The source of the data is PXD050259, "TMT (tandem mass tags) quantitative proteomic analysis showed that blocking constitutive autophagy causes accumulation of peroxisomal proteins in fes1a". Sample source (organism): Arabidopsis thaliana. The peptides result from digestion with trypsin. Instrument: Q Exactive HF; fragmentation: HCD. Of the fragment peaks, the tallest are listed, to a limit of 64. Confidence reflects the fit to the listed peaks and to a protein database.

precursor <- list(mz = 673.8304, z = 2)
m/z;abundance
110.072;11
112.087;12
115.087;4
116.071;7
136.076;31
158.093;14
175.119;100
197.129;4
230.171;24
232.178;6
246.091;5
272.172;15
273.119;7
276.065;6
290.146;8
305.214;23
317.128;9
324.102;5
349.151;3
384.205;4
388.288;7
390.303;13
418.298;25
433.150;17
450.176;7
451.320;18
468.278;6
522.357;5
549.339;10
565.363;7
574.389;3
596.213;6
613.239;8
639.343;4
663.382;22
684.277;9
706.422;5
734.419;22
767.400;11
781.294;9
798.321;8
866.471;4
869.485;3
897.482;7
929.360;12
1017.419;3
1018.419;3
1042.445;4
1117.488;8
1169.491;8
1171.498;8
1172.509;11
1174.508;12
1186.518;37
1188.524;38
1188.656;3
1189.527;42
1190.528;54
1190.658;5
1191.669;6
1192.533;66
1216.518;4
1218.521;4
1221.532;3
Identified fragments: y1 at 175.119; y2 at 290.146; y3 at 450.176; y4 at 613.239; y5 at 684.277; y6 at 798.321; y7 at 929.360; b1 at 418.298; b2 at 549.339; b3 at 663.382; b4 at 734.419; b5 at 897.482; y1-NH3 at 158.093; y2-NH3 at 273.119; y3-NH3 at 433.150; y4-NH3 at 596.213; y6-NH3 at 781.294; a1 at 390.303; a4 at 706.422; a5 at 869.485; internal-MNA at 317.128; internal-NAY at 349.151; imm R-NH3 at 112.087; imm Y at 136.076; tag ion at 305.214
Putative IDs:
  [TMTpro]-LMNAYC[Carbamidomethyl]DR | 99%
Calculated monoisotopic mass: 1345.6443 Da
Precursor error: +1.4 ppm
Bond coverage: 7 of 7
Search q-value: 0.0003
Observed mass: 1345.646 Da